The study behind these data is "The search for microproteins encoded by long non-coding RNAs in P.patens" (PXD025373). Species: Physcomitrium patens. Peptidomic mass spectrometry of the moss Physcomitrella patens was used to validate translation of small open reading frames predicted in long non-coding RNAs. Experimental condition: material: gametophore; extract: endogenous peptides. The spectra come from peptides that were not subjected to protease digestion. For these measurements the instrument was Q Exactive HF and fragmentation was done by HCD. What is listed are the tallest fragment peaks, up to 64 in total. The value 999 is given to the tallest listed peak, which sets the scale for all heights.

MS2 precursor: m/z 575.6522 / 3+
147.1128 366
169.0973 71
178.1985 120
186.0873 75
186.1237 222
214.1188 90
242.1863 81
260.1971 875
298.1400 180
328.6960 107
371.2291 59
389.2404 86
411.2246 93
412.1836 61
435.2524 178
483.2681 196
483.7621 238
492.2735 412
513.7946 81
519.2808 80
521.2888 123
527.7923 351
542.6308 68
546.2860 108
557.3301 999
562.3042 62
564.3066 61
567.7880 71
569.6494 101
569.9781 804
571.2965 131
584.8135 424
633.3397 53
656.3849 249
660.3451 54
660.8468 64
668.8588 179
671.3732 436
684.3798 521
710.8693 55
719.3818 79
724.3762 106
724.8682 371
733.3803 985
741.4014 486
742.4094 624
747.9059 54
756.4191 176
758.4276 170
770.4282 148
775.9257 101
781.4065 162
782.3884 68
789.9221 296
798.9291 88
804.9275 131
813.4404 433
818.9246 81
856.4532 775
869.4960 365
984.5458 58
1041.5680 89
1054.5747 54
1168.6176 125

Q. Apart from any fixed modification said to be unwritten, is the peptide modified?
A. No, none.

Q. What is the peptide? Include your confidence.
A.
1) VNNRSIGKNANPAELK	99%

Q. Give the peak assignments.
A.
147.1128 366 y1
169.0973 71 PA internal
178.1985 120 unknown
186.0873 75 NA internal
186.1237 222 a2
214.1188 90 b2
242.1863 81 y2-18
260.1971 875 y2
298.1400 180 PAE internal
328.6960 107 unknown
371.2291 59 y3-18
389.2404 86 y3
411.2246 93 PAEL internal
412.1836 61 NPAE internal
435.2524 178 b8^2
483.2681 196 b9-18^2
483.7621 238 b9-17^2
492.2735 412 b9^2
513.7946 81 unknown
519.2808 80 b10-17^2
521.2888 123 y10^2
527.7923 351 b10^2
542.6308 68 y15^3
546.2860 108 unknown
557.3301 999 y5
562.3042 62 unknown
564.3066 61 unknown
567.7880 71 unknown
569.6494 101 parent-18^3
569.9781 804 parent-17^3
571.2965 131 b5
584.8135 424 b11^2
633.3397 53 b12^2
656.3849 249 a6
660.3451 54 b13-17^2
660.8468 64 b13-17^2 M+1
668.8588 179 b13^2
671.3732 436 y6
684.3798 521 b6
710.8693 55 unknown
719.3818 79 unknown
724.3762 106 b7-17
724.8682 371 b14-17^2
733.3803 985 b14^2
741.4014 486 b7
742.4094 624 y7
747.9059 54 y14-17^2
756.4191 176 y14^2
758.4276 170 unknown
770.4282 148 unknown
775.9257 101 unknown
781.4065 162 b15-17^2
782.3884 68 unknown
789.9221 296 b15^2
798.9291 88 unknown
804.9275 131 y15-17^2
813.4404 433 y15^2
818.9246 81 unknown
856.4532 775 y8
869.4960 365 b8
984.5458 58 y9
1041.5680 89 y10
1054.5747 54 b10
1168.6176 125 b11